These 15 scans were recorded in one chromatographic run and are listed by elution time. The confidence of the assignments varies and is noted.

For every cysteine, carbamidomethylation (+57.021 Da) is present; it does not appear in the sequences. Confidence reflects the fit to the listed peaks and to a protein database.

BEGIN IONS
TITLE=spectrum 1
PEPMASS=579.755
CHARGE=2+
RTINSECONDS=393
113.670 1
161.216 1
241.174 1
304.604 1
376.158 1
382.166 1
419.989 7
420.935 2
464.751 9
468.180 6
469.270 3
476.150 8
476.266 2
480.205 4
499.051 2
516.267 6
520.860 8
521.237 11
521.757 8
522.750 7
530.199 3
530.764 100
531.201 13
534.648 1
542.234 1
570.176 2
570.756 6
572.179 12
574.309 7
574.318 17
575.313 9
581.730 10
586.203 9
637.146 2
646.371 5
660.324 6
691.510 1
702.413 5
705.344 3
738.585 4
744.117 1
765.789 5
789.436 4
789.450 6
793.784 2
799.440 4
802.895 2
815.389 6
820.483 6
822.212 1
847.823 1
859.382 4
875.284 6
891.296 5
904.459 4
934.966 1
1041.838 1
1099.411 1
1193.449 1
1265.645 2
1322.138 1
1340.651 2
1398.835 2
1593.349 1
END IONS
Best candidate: S[+79.9663]SDSKPGVSSK (confidence 80%) / SS[+79.9663]DSKPGVSSK (confidence 10%)
Source protein: FMR1-interacting protein NUFIP2 (NUFIP2, Q7Z417) | Neutral mass: 1157.495 Da
Peaks accounted for under the best match: 574.318 -> y6; 702.413 -> y7 +K; 789.450 -> y8 +S; 904.459 -> y9 +D; 530.764 -> p-H3PO4²⁺; 570.756 -> p-H2O²⁺

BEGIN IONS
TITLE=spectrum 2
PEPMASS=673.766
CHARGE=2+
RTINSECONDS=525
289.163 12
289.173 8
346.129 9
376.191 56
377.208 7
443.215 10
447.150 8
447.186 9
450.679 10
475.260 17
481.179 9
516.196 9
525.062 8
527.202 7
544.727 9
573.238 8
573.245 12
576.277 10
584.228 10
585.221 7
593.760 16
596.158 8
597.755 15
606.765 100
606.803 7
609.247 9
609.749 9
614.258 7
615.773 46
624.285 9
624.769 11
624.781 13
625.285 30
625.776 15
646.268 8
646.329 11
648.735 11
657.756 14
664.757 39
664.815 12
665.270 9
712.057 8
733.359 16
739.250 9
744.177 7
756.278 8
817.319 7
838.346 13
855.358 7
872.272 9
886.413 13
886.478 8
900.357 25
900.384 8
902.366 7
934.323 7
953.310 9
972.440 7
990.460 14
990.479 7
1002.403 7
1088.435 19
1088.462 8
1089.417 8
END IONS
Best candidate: EESTS[+79.9663]SGNVSNR (confidence 95%)
Calculated mass: 1345.5147 Da | Source protein: Transcription elongation factor A protein 1 (TCEA1, P23193) | Neutral mass: 1345.517 Da | Order taken from the database: G7-N8, N11-R12
Peaks accounted for: 289.163 -> y2 +NR; 376.191 -> y3 +S; 475.260 -> y4 +V; 646.329 -> y6 +GN; 733.359 -> y7 +S; 900.357 -> y8 +S[+79.9663]; 450.679 -> y8²⁺; 1088.435 -> y10 +ST; 544.727 -> y10²⁺; 609.247 -> y11²⁺ +E; 346.129 -> b3 +EES; 872.272 -> b8; 990.460 -> y10-H3PO4; 516.196 -> b5-H3PO4; 596.158 -> b5-H2O; 953.310 -> b9-H2O; 624.781 -> p-H3PO4²⁺; 664.757 -> p-H2O²⁺; 609.749 -> y11²⁺ 13C

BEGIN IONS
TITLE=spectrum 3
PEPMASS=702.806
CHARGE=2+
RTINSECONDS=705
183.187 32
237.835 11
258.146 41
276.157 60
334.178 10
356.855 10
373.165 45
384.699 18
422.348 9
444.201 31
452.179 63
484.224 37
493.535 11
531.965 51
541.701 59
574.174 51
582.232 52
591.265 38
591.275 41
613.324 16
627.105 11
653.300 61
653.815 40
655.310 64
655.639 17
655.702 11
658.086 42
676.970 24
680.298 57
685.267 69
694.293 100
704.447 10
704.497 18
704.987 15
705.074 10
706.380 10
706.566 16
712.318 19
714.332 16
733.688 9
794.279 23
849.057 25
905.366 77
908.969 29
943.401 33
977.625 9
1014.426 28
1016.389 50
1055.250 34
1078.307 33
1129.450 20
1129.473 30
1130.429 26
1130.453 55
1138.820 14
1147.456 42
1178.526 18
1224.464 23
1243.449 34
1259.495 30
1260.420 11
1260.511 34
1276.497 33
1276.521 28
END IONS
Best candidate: KENQIY[+79.9663]SADEK (confidence 99%)
Calculated mass: 1403.5970 Da | Neutral mass: 1403.597 Da | Order taken from the database: N3-Q4, Y6-S7, E10-K11
Peaks accounted for: 276.157 -> y2 +EK; 905.366 -> y7; 1147.456 -> y9 +NQ; 1276.521 -> y10 +E; 258.146 -> b2 +KE; 613.324 -> b5 +NQI; 943.401 -> b7 +Y[+79.9663]S; 1014.426 -> b8 +A; 1129.450 -> b9 +D; 373.165 -> y3-H2O; 444.201 -> y4-H2O; 1016.389 -> y8-NH3; 1130.429 -> y9-NH3; 1259.495 -> y10-NH3; 653.815 -> p-H3PO4²⁺; 694.293 -> p-NH3²⁺

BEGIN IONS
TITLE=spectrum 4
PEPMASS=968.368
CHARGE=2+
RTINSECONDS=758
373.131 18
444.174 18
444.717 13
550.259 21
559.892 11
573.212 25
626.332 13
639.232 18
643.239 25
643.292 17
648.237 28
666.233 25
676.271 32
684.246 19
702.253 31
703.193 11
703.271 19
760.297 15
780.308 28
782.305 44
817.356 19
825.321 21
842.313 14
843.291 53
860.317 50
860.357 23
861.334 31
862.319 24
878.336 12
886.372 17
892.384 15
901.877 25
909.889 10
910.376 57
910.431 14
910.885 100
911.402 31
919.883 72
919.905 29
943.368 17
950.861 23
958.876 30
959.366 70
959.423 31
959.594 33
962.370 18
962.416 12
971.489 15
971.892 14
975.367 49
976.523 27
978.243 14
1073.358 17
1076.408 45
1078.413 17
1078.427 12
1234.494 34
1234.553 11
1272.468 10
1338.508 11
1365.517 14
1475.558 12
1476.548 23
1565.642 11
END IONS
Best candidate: EGGEAEESATDTTS[+79.9663]ETNK (confidence 45%) / EGGEAEESATDTT[+79.9663]SETNK (confidence 20%) / EGGEAEESATDTTSET[+79.9663]NK (confidence 15%) / EGGEAEESATDT[+79.9663]TSETNK (confidence 10%)
Source protein: Phosphoprotein associated with glycosphingolipid-enriched microdomains 1 (PAG1, Q9NWQ8) | Neutral mass: 1934.721 Da
Peaks accounted for under the best match: 975.367 -> y8; 1234.494 -> y11 +SAT; 782.305 -> y14²⁺ +AEE; 373.131 -> b4; 444.174 -> b5 +A; 573.212 -> b6 +E; 702.253 -> b7 +E; 860.317 -> b9 +SA; 1076.408 -> b11 +TD; 1475.558 -> y13-NH3; 684.246 -> b7-H2O; 842.313 -> b9-H2O; 943.368 -> b10-H2O; 1476.548 -> b15-H3PO4; 959.366 -> p-H2O²⁺

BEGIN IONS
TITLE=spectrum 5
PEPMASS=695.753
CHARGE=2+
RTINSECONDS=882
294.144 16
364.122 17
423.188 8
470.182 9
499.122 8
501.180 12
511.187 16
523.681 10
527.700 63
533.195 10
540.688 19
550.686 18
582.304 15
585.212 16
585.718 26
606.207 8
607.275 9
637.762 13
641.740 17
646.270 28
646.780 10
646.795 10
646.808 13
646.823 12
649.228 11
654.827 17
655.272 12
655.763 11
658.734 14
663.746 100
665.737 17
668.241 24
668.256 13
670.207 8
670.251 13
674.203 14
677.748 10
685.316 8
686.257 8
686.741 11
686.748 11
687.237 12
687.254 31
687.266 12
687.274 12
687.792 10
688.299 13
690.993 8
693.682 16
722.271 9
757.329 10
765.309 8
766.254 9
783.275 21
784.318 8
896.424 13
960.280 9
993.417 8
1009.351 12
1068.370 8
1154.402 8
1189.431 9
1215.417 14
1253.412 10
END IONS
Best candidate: HDEEDY[+79.9663]VEM[+15.9949]K (confidence 90%)
Calculated mass: 1389.4796 Da | Source protein: Sin3 histone deacetylase corepressor complex component SDS3 (SUDS3, Q9H7L9) | Neutral mass: 1389.491 Da | Order taken from the database: D2-E3, D5-V7, M9-K10
Peaks accounted for: 294.144 -> y2 +M[+15.9949]K; 423.188 -> y3 +E; 1009.351 -> y7; 1253.412 -> y9 +DE; 511.187 -> b4; 364.122 -> b3-H2O; 663.746 -> p-CH4SO²⁺; 686.741 -> p-H2O²⁺; 687.237 -> p-NH3²⁺

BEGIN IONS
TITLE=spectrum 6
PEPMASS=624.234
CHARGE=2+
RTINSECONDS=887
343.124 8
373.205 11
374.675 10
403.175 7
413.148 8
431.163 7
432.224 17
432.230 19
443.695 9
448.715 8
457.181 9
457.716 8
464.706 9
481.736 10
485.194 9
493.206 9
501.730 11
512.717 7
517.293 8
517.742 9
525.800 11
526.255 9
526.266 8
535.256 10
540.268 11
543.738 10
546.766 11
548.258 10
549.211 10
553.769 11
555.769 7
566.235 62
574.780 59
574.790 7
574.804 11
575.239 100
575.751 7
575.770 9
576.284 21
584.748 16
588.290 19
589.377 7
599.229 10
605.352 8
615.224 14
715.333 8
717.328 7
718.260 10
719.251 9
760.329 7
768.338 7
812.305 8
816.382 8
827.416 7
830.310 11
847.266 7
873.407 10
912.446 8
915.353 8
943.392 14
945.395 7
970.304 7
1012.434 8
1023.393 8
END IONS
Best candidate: HS[+79.9663]LSGSS[+79.9663]PGMK (confidence 75%) / HS[+79.9663]LSGS[+79.9663]SPGMK (confidence 15%) / HS[+79.9663]LS[+79.9663]GSSPGMK (confidence 5%)
Source protein: Serine/arginine repetitive matrix protein 2 (SRRM2, Q9UQ35) | Neutral mass: 1246.453 Da
Peaks accounted for under the best match: 432.230 -> y4; 599.229 -> y5 +S[+79.9663]; 830.310 -> y8 +SGS; 943.392 -> y9 +L; 970.304 -> b9; 812.305 -> y8-H2O; 718.260 -> b7-H3PO4; 575.239 -> p-H3PO4²⁺; 615.224 -> p-H2O²⁺

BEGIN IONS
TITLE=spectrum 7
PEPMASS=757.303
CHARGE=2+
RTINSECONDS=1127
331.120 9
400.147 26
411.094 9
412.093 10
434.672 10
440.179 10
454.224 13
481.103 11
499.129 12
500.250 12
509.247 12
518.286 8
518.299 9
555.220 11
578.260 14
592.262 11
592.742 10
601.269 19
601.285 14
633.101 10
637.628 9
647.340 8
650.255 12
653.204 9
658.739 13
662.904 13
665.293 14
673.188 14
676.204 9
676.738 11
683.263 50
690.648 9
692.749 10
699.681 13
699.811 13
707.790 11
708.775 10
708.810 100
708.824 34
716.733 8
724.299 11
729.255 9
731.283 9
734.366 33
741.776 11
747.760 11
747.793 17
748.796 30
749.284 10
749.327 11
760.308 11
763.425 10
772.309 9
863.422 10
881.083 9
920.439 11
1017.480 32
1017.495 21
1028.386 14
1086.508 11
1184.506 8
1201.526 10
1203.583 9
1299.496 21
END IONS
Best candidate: TPY[+79.9663]LT[+79.9663]MEEITR (confidence 60%) / T[+79.9663]PYLT[+79.9663]MEEITR (confidence 20%) / T[+79.9663]PY[+79.9663]LTMEEITR (confidence 10%)
Source protein: Protein THEMIS (THEMIS, Q8N1K5) | Neutral mass: 1512.591 Da
Peaks accounted for under the best match: 518.299 -> y4; 647.340 -> y5 +E; 555.220 -> b4; 748.796 -> p-NH3²⁺

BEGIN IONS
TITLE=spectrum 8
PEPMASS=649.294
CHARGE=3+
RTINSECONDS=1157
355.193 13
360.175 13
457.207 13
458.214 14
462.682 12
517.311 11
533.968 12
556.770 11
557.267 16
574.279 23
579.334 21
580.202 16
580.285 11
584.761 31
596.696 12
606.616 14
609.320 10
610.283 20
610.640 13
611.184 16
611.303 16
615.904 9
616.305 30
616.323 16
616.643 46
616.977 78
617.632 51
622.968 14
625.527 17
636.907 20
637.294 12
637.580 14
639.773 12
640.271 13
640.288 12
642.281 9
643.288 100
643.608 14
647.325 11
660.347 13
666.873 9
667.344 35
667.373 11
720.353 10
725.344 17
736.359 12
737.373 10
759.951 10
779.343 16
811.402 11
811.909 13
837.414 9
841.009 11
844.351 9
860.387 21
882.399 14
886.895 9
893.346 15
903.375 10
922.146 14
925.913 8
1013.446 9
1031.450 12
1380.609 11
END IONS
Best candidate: EPVRADS[+79.9663]PVHMEQQSR (confidence 50%) / PESPAQGS[+79.9663]GSRHSVWQR (confidence 10%) / anything else (confidence 40%)
Neutral mass: 1944.860 Da
Peaks accounted for under the best match: 458.214 -> y7²⁺; 639.773 -> y10²⁺ +S[+79.9663]PV; 860.387 -> y14²⁺; 1031.450 -> b9; 584.761 -> b10²⁺ +H; 811.402 -> y14-H3PO4²⁺; 1013.446 -> b9-H2O; 616.643 -> p-H3PO4³⁺; 643.288 -> p-H2O³⁺; 643.608 -> p-NH3³⁺; 616.977 -> p-H3PO4³⁺ 13C; 640.271 -> y10²⁺ 13C; 811.909 -> y14-H3PO4²⁺ 13C

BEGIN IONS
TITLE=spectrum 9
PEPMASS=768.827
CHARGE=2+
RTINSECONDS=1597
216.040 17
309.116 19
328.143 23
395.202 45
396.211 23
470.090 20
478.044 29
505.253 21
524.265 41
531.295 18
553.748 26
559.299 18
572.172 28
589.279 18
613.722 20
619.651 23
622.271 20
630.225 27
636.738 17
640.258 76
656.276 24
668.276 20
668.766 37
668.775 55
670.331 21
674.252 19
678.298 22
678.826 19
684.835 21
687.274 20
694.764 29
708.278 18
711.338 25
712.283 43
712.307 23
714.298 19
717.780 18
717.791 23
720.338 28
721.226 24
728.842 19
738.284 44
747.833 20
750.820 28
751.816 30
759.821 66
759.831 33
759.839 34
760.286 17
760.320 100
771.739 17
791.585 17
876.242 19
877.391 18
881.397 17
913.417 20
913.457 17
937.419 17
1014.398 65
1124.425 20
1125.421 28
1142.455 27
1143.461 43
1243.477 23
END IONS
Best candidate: LSGHQFENY[+79.9663]SFK (confidence 99%)
Calculated mass: 1535.6446 Da | Source protein: Insulin-like growth factor 2 mRNA-binding protein 2 (IGF2BP2, Q9Y6M1) | Neutral mass: 1535.639 Da | Order taken from the database: Y9-S10, F11-K12
Peaks accounted for: 738.284 -> y5; 1014.398 -> y7 +FE; 1142.455 -> y8 +Q; 640.258 -> y9²⁺ +H; 668.775 -> y10²⁺ +G; 712.283 -> y11²⁺ +S; 395.202 -> b4; 670.331 -> b6 +QF; 913.417 -> b8 +EN; 1243.477 -> b10 +Y[+79.9663]S; 1125.421 -> y8-NH3; 505.253 -> b5-H2O; 613.722 -> b10-NH3²⁺; 759.821 -> p-H2O²⁺; 760.320 -> p-NH3²⁺

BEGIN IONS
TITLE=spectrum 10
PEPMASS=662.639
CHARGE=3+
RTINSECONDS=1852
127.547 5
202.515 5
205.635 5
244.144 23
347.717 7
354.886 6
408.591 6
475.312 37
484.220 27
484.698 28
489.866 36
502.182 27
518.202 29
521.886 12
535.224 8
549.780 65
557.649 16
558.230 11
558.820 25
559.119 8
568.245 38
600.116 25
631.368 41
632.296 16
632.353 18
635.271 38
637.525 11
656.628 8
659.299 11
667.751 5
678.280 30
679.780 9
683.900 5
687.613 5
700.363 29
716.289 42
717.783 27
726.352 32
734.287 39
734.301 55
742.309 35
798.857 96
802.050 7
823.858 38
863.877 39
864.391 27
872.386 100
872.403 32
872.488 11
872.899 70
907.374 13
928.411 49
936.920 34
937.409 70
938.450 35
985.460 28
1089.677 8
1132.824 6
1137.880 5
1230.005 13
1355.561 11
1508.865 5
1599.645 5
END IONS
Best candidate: IEFLQSHENQEIY[+79.9663]QK (confidence 90%)
Calculated mass: 1984.8932 Da | Neutral mass: 1984.895 Da | Order taken from the database: S6-I12, Y13-K15
Peaks accounted for: 518.202 -> y3 +Y[+79.9663]QK; 1355.561 -> y10; 678.280 -> y10²⁺; 742.309 -> y11²⁺ +Q; 798.857 -> y12²⁺ +L; 872.386 -> y13²⁺ +F; 936.920 -> y14²⁺ +E; 863.877 -> y13-NH3²⁺; 928.411 -> y14-NH3²⁺; 700.363 -> b6-H2O; 484.220 -> b8-NH3²⁺; 726.352 -> b12-NH3²⁺; 656.628 -> p-H2O³⁺

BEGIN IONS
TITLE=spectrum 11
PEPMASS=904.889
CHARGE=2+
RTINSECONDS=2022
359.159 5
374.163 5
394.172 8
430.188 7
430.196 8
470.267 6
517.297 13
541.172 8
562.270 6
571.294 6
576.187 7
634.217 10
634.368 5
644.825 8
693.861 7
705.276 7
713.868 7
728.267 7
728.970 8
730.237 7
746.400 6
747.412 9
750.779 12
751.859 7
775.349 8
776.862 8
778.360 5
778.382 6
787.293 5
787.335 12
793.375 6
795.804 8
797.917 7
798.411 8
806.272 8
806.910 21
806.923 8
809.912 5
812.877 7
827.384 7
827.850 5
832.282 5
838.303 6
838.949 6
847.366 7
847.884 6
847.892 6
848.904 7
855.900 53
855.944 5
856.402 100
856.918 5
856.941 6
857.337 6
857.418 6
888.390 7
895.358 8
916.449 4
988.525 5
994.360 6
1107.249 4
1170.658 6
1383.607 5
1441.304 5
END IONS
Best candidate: SASQS[+79.9663]S[+79.9663]LDKLDQELK (confidence 50%) / SAS[+79.9663]QSS[+79.9663]LDKLDQELK (confidence 10%) / S[+79.9663]AS[+79.9663]QSSLDKLDQELK (confidence 10%) / S[+79.9663]ASQSS[+79.9663]LDKLDQELK (confidence 5%) / anything else (confidence 25%)
Neutral mass: 1807.763 Da
Peaks accounted for under the best match: 517.297 -> y4; 988.525 -> y8; 374.163 -> b4; 541.172 -> b5 +S[+79.9663]; 1170.658 -> y10-H3PO4; 776.862 -> y13-H3PO4²⁺; 838.303 -> b8-H3PO4; 855.900 -> p-H3PO4²⁺; 856.402 -> p-H3PO4²⁺ 13C

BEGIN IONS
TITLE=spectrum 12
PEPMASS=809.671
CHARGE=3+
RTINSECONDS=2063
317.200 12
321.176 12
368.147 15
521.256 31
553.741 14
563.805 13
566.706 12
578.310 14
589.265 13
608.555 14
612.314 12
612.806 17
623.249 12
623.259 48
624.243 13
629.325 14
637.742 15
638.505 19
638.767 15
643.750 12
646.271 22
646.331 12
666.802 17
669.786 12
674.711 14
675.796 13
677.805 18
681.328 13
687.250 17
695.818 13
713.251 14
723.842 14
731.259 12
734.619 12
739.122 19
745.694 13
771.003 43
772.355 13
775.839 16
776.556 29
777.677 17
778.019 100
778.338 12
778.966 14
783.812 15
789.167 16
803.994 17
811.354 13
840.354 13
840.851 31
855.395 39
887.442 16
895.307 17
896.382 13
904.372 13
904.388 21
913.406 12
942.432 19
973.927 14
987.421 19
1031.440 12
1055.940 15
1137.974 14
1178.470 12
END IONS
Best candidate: HQDGLPY[+79.9663]IDDSPSSS[+79.9663]PHLSSK (confidence 25%) / HQDGLPYIDDS[+79.9663]PSSS[+79.9663]PHLSSK (confidence 5%) / anything else (confidence 70%)
Neutral mass: 2425.991 Da
Peaks accounted for under the best match: 321.176 -> y3 +SSK; 553.741 -> y10²⁺; 904.388 -> y8-H2O; 646.271 -> y12-NH3²⁺; 803.994 -> p-NH3³⁺

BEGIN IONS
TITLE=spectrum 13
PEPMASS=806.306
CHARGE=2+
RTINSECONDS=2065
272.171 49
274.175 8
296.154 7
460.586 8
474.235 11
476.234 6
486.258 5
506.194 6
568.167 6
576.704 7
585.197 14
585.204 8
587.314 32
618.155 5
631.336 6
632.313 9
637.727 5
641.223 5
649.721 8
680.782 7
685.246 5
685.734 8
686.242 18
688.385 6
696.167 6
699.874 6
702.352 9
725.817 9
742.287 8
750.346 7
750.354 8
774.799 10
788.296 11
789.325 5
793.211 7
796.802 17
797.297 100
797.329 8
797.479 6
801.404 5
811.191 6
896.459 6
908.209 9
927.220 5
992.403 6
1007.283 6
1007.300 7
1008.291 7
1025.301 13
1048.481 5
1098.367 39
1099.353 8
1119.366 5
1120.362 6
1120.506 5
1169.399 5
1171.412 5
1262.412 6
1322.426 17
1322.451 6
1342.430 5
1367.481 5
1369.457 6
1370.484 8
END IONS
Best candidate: KDSS[+79.9663]S[+79.9663]QTMPVEDK (confidence 30%) / KDS[+79.9663]S[+79.9663]SQTMPVEDK (confidence 25%) / KDS[+79.9663]SS[+79.9663]QTMPVEDK (confidence 15%) / KDSSS[+79.9663]QT[+79.9663]MPVEDK (confidence 10%) / anything else (confidence 20%)
Neutral mass: 1610.597 Da
Peaks accounted for under the best match: 587.314 -> y5; 474.235 -> y8²⁺ +QTM; 641.223 -> y10²⁺ +S[+79.9663]S[+79.9663]; 793.211 -> b6; 1025.301 -> b8 +TM; 1007.300 -> b8-H2O; 1008.291 -> b8-NH3; 797.297 -> p-H2O²⁺

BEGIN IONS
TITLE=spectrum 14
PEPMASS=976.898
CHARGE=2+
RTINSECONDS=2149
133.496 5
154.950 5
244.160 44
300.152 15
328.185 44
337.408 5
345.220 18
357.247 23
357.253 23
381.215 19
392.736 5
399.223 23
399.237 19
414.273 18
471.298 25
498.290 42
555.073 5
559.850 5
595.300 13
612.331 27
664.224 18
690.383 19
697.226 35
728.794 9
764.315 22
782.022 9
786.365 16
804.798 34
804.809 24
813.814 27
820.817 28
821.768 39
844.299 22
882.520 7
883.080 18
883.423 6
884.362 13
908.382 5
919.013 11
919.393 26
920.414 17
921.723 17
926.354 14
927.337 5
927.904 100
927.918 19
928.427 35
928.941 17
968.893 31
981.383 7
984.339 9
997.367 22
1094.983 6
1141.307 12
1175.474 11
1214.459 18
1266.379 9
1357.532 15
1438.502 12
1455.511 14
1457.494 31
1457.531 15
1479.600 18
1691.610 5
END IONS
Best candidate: VVEAVNSDS[+79.9663]DS[+79.9663]EFGIPK (confidence 50%) / VVEAVNS[+79.9663]DSDS[+79.9663]EFGIPK (confidence 35%) / VVEAVNS[+79.9663]DS[+79.9663]DSEFGIPK (confidence 15%)
Source protein: DNA topoisomerase 2-beta (TOP2B, Q02880) | Neutral mass: 1951.781 Da
Peaks accounted for under the best match: 357.247 -> y3 +IPK; 414.273 -> y4 +G; 690.383 -> y6 +EF; 1455.511 -> y12; 328.185 -> b3 +VVE; 399.223 -> b4 +A; 498.290 -> b5 +V; 612.331 -> b6 +N; 981.383 -> b9 +SDS[+79.9663]; 1357.532 -> y12-H3PO4; 1438.502 -> y12-NH3; 728.794 -> y13-H3PO4²⁺; 764.315 -> y14-H3PO4²⁺; 804.798 -> y14-NH3²⁺; 381.215 -> b4-H2O; 595.300 -> b6-NH3; 883.423 -> b9-H3PO4; 1691.610 -> b15-H2O; 927.918 -> p-H3PO4²⁺; 300.152 -> int. VEA; 928.427 -> p-H3PO4²⁺ 13C

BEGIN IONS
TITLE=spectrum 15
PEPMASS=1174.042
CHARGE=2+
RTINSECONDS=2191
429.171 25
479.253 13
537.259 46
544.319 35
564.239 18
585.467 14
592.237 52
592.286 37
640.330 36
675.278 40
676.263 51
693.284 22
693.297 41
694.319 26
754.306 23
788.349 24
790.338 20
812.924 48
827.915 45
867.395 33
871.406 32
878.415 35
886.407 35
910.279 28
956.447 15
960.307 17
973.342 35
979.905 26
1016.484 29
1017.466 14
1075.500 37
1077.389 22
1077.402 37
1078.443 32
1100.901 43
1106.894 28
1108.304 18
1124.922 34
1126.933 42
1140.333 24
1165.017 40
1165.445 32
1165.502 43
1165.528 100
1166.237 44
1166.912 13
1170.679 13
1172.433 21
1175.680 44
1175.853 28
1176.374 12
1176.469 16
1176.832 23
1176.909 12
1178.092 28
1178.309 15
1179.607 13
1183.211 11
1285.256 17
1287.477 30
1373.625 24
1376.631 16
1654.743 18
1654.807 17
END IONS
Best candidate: EAGGNYTPALTEQEVY[+79.9663]AQVAR (confidence 85%) / EAGGNYTPALT[+79.9663]EQEVYAQVAR (confidence 5%)
Calculated mass: 2346.0529 Da | Source protein: Paired amphipathic helix protein Sin3a (SIN3A, Q96ST3) | Neutral mass: 2346.069 Da | Order taken from the database: E1-N5, A9-L10, E12-E14, V15-Y16, A17-R21
Peaks accounted for under the best match: 544.319 -> y5; 886.407 -> y7 +VY[+79.9663]; 1373.625 -> y11; 1654.807 -> y14 +PAL; 878.415 -> y15²⁺ +T; 429.171 -> b5; 592.237 -> b6 +Y; 693.284 -> b7 +T; 790.338 -> b8 +P; 1075.500 -> b11 +ALT; 675.278 -> b7-H2O; 676.263 -> b7-NH3; 956.447 -> b10-H2O; 564.239 -> a6; 1165.017 -> p-H2O²⁺; 1165.528 -> p-NH3²⁺; 640.330 -> int. PALTEQ

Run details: The biological source of the sample is Homo sapiens. Sample conditions: strain: HEK293T; material: cell lysate; extract: TiO2 phosphopeptide enrichment. Proteolytic enzyme: trypsin.